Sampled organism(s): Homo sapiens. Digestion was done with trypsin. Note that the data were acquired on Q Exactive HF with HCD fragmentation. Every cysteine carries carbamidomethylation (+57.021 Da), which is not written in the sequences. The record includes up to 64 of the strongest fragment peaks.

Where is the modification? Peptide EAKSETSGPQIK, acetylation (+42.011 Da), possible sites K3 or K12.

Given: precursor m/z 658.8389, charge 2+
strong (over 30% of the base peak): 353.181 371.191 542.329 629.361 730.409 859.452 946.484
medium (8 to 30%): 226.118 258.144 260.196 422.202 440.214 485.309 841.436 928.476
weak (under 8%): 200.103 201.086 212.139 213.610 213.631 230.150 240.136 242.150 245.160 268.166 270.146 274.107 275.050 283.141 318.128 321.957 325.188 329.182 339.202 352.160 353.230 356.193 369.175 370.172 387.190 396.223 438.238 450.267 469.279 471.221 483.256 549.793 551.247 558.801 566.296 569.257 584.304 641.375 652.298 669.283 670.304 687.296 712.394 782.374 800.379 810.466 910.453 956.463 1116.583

The fragment evidence, y6 at 629.361, y7 at 730.409 and y9 at 946.484, agrees with K3 but not with K12. Localized to K3: EAK(ac)SETSGPQIK.

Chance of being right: 99%
Fragment matches: 260.20 = y2 +IK | 485.31 = y4 +PQ | 542.33 = y5 +G | 629.36 = y6 +S | 730.41 = y7 +T | 859.45 = y8 +E | 946.48 = y9 +S | 1116.58 = y10 +K(ac) | 558.80 = y10^2 | 201.09 = b2 +EA | 371.19 = b3 +K(ac) | 712.39 = y7-H2O | 841.44 = y8-H2O | 928.48 = y9-H2O | 549.79 = y10-H2O^2 | 353.18 = b3-H2O | 440.21 = b4-H2O | 569.26 = b5-H2O | 670.30 = b6-H2O | 226.12 = internal PQ | 230.15 = internal K(ac)S-CO | 240.14 = internal K(ac)S-H2O | 242.15 = internal AK(ac) | 258.14 = internal K(ac)S | 283.14 = internal GPQ | 318.13 = internal SET | 329.18 = internal AK(ac)S | 339.20 = internal PQI | 369.18 = internal K(ac)SE-H2O | 370.17 = internal SGPQ | 387.19 = internal K(ac)SE | 396.22 = internal GPQI